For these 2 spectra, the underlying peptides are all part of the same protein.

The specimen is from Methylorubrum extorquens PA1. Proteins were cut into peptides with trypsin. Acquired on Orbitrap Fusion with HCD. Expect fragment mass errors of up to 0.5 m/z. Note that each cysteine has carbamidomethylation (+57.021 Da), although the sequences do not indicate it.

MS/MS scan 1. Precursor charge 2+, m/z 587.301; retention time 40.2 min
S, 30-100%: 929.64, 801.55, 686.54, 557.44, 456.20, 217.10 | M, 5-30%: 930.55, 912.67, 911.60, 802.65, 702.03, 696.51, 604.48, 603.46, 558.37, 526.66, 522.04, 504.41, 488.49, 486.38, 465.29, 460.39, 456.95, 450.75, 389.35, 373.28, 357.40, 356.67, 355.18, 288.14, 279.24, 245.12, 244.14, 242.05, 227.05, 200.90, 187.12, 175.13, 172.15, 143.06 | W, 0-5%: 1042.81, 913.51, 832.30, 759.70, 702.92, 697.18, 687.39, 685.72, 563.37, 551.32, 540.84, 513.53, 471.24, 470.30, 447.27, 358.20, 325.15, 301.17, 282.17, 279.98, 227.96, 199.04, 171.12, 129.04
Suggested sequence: MLQDEPATLR, confident
Fragment assignments: 557.44: y5 | 217.10: a2 | 801.55: y7 | 929.64: y8 | 686.54: y6 | 245.12: b2 | 279.24: y5^2 | 373.28: b3 | 930.55: y8 M+1 | 465.29: y8^2 | 558.37: y5 M+1 | 175.13: y1 | 288.14: y2 | 460.39: y4 | 912.67: y8-NH3 | 911.60: y8-H2O | 389.35: y3 | 355.18: b3-H2O | 802.65: y7 M+1 | 522.04: y9^2 | 488.49: b4 | 696.51: b6-H2O | 1042.81: y9 | 471.24: b4-NH3 | 913.51: y8-NH3 M+1 | 470.30: b4-H2O | 687.39: y6 M+1

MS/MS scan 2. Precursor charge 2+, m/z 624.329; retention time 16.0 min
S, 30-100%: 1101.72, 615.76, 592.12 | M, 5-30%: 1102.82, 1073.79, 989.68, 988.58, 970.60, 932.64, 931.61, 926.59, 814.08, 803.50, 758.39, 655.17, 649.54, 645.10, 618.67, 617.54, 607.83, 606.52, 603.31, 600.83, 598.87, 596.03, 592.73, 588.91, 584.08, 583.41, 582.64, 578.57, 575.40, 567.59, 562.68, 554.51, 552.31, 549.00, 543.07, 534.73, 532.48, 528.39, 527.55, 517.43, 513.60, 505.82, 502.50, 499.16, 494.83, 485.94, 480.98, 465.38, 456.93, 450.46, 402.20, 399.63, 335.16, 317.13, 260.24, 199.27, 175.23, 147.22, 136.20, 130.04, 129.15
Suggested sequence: GGYGSRAPGQGLK, confident
Fragment assignments: 615.76: precursor-H2O^2 | 1101.72: b12 | 147.22: y1 | 485.94: y10^2 or b11-H2O^2 | 988.58: b11 | 596.03: y12^2 | 136.20: imm. Y | 129.15: y1-H2O | 317.13: b4-H2O or y3 | 649.54: b7 | 970.60: y10 | 931.61: b10 | 567.59: y11^2 | 502.50: y5 | 260.24: y2 or b3-H2O | 335.16: b4 | 989.68: b11 M+1 | 578.57: b6 | 1102.82: b12 M+1 | 932.64: b10 M+1 | 803.50: b9

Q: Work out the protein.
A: Carbamoyl phosphate synthase small chain (carA, A0AAX3WGI1).

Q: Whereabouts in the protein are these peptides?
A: MLQDEPATLR (1-10), GGYGSRAPGQGLK (213-225).

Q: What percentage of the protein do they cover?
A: The coverage comes to 23 of 416 residues, or 6%.